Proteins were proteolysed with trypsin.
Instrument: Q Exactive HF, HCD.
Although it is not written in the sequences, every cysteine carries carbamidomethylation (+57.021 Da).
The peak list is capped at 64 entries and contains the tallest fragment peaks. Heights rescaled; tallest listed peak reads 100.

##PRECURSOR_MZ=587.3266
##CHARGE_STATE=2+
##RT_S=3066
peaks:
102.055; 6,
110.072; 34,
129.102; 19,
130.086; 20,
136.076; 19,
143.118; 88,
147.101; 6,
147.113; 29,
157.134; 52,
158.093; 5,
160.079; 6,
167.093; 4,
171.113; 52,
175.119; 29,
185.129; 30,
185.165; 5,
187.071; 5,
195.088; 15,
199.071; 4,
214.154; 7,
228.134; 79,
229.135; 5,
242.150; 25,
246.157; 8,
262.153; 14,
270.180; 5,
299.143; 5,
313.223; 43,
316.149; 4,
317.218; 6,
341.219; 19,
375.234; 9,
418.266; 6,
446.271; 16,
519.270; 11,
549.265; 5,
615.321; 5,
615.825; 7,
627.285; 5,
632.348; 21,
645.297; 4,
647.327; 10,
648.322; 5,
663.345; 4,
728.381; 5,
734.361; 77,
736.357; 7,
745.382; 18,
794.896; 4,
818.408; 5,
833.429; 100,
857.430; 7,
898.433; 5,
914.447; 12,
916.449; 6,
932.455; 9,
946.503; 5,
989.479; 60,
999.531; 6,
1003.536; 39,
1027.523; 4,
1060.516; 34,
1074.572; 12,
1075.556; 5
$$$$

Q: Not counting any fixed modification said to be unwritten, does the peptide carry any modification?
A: No modification to report.

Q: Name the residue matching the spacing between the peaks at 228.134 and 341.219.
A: Subtraction gives 113.085, which matches the residue mass of leucine or isoleucine (L/I) (113.084).

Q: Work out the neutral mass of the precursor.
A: (m/z − 1.00728) × 2 = 1172.639 Da.

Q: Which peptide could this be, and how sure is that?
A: VAGIVSQCLAR - 99%

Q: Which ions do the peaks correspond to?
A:
- 143.118: a_2
- 157.134: internal LA-CO
- 158.093: y_1-NH3
- 171.113: b_2
- 175.119: y_1
- 185.129: internal LA
- 228.134: b_3
- 242.150: internal AGI
- 246.157: y_2
- 270.180: internal GIV
- 313.223: a_4
- 341.219: b_4
- 519.270: y_4
- 647.327: y_5
- 734.361: y_6
- 833.429: y_7
- 999.531: b_10
- 1003.536: y_9
- 1074.572: y_10